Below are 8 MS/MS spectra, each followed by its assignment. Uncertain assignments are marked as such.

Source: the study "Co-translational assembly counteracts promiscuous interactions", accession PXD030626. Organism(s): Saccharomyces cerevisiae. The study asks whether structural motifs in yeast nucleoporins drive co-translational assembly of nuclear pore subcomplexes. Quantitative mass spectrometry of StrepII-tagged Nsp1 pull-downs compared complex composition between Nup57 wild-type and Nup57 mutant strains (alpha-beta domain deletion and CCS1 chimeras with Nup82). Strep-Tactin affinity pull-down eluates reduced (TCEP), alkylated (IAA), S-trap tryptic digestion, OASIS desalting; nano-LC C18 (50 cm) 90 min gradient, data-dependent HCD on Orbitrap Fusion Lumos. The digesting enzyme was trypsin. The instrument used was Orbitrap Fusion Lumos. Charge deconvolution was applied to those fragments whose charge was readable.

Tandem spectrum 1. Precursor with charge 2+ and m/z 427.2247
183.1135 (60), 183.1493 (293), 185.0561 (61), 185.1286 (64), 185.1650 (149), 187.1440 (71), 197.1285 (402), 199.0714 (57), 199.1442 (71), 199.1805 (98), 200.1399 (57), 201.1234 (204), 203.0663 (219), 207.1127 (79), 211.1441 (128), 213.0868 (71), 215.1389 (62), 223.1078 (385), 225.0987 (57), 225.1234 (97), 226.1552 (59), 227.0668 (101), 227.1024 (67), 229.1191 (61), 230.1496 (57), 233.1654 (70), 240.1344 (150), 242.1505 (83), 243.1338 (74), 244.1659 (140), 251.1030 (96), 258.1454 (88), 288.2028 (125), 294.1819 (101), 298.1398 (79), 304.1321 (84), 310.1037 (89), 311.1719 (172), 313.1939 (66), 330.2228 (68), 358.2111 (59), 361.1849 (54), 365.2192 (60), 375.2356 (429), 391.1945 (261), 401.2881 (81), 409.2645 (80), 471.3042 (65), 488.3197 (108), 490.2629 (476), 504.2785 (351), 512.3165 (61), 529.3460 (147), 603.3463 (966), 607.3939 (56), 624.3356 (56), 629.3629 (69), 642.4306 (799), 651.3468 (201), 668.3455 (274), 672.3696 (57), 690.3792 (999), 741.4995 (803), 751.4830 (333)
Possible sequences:
  YSLDSIR, probable
Modified residues: none
Formula: C37H60N10O13
Taxon: Saccharomyces cerevisiae
Residues whose order the peaks leave open: I6-R7
Ion assignments:
* 223.1078 = a2
* 251.1030 = b2
* 288.2028 = y2
* 358.2111 = y3-NH3
* 375.2356 = y3
* 490.2629 = y4
* 603.3463 = y5
* 672.3696 = y6-H2O
* 690.3792 = y6

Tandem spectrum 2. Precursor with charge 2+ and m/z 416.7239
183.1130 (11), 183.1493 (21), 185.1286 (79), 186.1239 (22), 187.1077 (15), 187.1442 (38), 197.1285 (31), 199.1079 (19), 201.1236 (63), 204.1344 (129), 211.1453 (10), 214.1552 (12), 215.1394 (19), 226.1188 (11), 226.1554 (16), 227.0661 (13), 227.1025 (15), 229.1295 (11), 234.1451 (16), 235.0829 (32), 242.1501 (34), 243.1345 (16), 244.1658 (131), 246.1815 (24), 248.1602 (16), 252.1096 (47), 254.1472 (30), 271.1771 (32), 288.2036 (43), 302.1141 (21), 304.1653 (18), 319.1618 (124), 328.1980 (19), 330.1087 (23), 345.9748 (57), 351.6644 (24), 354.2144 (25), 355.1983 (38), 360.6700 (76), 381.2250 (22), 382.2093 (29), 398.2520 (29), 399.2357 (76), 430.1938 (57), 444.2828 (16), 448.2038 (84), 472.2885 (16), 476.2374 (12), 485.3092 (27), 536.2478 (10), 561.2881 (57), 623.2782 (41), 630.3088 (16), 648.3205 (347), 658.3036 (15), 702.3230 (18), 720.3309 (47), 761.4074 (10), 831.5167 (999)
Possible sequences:
  ALSLEDGK, secure
Modified residues: none
Formula: C35H61N9O14
Taxon: Saccharomyces cerevisiae
Residues whose order the peaks leave open: G7-K8
Ion assignments:
* 185.1286 = b2
* 186.1239 = y2-H2O
* 187.1077 = y2-NH3
* 204.1344 = y2
* 244.1658 = a3
* 254.1472 = b3-H2O
* 319.1618 = y3
* 430.1938 = y4-H2O
* 448.2038 = y4
* 561.2881 = y5
* 630.3088 = y6-H2O
* 648.3205 = y6
* 761.4074 = y7

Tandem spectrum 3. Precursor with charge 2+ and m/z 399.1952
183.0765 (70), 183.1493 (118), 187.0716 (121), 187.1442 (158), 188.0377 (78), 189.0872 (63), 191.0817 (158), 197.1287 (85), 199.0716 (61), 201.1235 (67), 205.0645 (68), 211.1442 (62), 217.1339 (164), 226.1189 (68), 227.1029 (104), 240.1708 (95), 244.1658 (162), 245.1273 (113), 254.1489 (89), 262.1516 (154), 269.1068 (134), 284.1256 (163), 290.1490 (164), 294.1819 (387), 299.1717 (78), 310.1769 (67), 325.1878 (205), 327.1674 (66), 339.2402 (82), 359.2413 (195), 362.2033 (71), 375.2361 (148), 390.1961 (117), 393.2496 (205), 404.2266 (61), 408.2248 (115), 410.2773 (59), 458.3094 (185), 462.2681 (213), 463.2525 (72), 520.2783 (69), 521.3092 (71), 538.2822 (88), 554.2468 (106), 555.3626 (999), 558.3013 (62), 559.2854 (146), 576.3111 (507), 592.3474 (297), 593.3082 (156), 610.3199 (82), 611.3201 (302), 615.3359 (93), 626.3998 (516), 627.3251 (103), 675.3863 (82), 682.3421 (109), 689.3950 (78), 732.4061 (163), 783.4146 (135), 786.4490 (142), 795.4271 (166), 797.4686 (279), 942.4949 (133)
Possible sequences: none found

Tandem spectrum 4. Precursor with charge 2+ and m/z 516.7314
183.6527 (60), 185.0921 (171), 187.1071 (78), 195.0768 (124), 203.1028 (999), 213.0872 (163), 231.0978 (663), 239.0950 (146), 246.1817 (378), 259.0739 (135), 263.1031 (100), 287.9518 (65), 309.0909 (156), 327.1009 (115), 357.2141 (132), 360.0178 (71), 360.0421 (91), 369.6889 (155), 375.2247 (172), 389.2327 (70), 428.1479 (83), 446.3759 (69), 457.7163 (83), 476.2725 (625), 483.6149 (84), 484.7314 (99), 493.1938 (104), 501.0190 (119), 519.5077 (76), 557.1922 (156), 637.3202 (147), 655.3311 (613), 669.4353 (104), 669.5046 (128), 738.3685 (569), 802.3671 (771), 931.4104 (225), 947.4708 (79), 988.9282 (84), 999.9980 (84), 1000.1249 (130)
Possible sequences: no reliable match

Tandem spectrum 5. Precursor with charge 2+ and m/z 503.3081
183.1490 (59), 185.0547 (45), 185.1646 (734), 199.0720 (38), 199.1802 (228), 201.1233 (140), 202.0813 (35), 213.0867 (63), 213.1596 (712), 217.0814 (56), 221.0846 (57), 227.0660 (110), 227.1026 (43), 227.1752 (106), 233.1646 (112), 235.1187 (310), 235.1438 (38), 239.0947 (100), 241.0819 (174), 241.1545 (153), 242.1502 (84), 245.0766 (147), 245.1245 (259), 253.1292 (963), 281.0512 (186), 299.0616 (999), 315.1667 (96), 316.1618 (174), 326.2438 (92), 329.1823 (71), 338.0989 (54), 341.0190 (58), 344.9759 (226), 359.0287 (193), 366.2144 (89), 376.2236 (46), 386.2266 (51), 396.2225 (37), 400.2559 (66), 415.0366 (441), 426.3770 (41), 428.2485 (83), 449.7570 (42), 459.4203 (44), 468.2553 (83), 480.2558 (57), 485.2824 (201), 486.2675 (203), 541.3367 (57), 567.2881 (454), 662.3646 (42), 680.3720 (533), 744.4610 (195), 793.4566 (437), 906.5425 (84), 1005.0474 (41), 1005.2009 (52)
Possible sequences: unassigned

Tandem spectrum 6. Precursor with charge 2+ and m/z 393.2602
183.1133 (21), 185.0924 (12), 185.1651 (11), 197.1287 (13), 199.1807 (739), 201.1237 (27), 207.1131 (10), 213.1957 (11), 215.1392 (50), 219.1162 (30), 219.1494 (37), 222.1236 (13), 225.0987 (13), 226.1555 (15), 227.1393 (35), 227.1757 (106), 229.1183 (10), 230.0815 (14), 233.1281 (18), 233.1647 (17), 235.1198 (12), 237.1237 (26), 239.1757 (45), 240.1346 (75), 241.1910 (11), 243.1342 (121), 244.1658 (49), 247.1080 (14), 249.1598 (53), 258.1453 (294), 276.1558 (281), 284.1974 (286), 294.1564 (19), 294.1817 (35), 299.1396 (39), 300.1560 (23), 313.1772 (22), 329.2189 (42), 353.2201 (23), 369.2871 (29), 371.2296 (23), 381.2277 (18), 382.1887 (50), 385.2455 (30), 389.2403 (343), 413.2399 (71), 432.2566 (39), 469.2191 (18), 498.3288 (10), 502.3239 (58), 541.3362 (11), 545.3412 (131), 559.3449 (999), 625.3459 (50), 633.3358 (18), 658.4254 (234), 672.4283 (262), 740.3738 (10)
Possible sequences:
  LIGILEK, probable
Modified residues: none
Formula: C37H68N8O10
Taxon: Saccharomyces cerevisiae
Residues whose order the peaks leave open: E6-K7
Ion assignments:
* 199.1807 = a2
* 215.1392 = internal LE-CO
* 227.1757 = b2
* 243.1342 = internal LE
* 258.1453 = y2-H2O
* 276.1558 = y2
* 284.1974 = b3
* 371.2296 = y3-H2O
* 389.2403 = y3
* 413.2399 = internal GILE
* 502.3239 = y4
* 541.3362 = y5-H2O
* 559.3449 = y5
* 672.4283 = y6

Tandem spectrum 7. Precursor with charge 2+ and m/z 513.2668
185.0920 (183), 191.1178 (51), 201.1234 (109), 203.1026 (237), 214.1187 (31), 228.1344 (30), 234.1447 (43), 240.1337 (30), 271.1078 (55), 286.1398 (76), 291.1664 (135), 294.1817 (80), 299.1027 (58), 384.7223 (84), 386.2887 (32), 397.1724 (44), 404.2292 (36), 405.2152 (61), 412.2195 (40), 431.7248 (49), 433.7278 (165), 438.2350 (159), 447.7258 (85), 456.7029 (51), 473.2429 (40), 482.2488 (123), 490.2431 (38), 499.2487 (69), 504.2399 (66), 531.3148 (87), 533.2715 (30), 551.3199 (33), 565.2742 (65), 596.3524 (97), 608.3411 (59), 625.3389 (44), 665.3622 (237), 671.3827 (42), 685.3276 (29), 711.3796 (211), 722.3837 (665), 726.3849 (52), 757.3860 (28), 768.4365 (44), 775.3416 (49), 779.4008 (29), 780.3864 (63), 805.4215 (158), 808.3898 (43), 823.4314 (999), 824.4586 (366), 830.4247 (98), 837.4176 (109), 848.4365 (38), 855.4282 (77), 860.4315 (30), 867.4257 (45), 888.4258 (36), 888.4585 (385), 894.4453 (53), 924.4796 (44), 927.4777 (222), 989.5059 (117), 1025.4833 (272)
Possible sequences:
  TTQSVQFSK, favoured
Ion assignments:
* 185.0920 = b2-H2O
* 203.1026 = b2
* 234.1447 = y2
* 412.2195 = y7 2+
* 499.2487 = b5-H2O
* 608.3411 = y5
* 805.4215 = y7-H2O
* 823.4314 = y7
* 924.4796 = y8

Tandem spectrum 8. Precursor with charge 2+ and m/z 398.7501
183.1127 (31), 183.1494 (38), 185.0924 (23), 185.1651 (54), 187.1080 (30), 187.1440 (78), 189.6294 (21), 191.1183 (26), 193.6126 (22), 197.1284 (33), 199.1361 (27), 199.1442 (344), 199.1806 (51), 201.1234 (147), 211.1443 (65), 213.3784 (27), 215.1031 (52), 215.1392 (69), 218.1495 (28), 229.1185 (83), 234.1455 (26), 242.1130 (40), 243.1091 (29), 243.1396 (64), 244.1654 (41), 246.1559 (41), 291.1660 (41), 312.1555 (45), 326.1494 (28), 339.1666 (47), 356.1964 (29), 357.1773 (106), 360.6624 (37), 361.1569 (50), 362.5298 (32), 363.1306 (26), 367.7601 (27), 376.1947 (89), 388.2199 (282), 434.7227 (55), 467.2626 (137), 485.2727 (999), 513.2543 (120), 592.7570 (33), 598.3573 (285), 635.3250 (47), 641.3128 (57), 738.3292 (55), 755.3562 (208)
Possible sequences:
  VVIPPGSK, probable
Modified residues: none
Formula: C37H65N9O10
Taxon: Saccharomyces cerevisiae
Residues whose order the peaks leave open: S7-K8
Ion assignments:
* 183.1494 = internal IP-CO
* 199.1442 = b2
* 211.1443 = internal IP
* 234.1455 = y2
* 242.1130 = internal PGS
* 243.1396 = y5 2+
* 291.1660 = y3
* 339.1666 = internal PPGS
* 388.2199 = y4
* 467.2626 = y5-H2O
* 485.2727 = y5
* 598.3573 = y6